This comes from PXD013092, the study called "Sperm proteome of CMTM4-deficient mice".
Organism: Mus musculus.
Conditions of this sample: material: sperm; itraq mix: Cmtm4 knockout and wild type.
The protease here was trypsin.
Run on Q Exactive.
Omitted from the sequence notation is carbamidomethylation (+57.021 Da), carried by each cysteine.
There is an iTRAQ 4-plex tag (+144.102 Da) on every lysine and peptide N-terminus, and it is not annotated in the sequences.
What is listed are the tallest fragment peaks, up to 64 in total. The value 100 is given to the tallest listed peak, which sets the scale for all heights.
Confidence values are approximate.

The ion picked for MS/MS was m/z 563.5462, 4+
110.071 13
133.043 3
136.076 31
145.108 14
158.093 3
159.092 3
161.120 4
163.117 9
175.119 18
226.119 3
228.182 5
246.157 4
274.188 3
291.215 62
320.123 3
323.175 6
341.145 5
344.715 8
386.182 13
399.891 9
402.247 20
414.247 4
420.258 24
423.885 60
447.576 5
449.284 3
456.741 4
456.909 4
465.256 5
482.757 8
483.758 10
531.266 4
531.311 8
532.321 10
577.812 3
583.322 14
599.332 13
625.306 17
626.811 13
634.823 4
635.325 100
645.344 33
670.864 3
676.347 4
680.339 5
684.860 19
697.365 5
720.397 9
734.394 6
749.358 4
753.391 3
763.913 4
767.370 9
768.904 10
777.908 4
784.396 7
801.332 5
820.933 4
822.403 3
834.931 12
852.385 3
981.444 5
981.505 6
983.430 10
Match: RTQDQRPQDVVSNYEK
Posterior probability: 0.99
Modifications: only the fixed ones; Molecular formula: C89[13C]6H155N29[15N]2O32; Calculated mass: 2250.1596 Da; Mass error: -1.8 ppm; Share of listed intensity explained: 67%; Cleavages seen: 10 of 15; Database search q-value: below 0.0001; Source protein: Mitochondria-eating protein (Spata18, Q0P557); Protein positions: 203-218; Species: Mus musculus; Neutral mass: 2250.156 Da; Stretches of unproven order: R1-D4, Q5-R6, P7-Q8
Labelled peaks:
immonium Y: 136.08
cleaved tag: 145.11
internal-PQ: 226.12
y1-NH3: 274.19
y1: 291.22
b4 2+: 323.18
internal-PQD: 341.15
y2-H2O: 402.25
y2: 420.26
b9 3+: 423.89
b6-NH3 2+: 456.74
b10 3+: 456.91
b6 2+: 465.26
b8 2+: 577.81
y3: 583.32
b9-NH3 2+: 626.81
b9 2+: 635.33
b4: 645.34
b10-NH3 2+: 676.35
y4-NH3: 680.34
b10 2+: 684.86
y4: 697.37
b11 2+: 734.39
y5-NH3: 767.37
b12-H2O 2+: 768.90
b12 2+: 777.91
y5: 784.40
b13 2+: 834.93